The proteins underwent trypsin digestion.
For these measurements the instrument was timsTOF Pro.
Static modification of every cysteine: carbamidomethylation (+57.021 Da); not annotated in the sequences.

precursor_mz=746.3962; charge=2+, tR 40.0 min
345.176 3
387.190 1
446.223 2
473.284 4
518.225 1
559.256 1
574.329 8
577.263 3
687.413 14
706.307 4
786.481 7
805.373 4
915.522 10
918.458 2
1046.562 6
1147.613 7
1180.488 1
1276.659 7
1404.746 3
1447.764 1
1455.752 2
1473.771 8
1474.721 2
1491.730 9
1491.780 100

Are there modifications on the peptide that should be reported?
The answer is no.

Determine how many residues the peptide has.
Its length is 13 residues.

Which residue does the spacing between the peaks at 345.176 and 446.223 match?
A difference of 101.047 is observed; it matches threonine (T), residue mass 101.048.

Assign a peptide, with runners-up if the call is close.
SKETMEVLTGQIR, 0.99

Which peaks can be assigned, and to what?
y4 = 473.284, y5 = 574.329, y6 = 687.413, y7 = 786.481, y8 = 915.522, y9 = 1046.562, y10 = 1147.613, y11 = 1276.659, y12 = 1404.746, b3 = 345.176, b4 = 446.223, b5 = 577.263, b6 = 706.307, b7 = 805.373, b8 = 918.458, b5-H2O = 559.256, parent = 1491.780

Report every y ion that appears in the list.
y4, y5, y6, y7, y8, y9, y10, y11 and y12.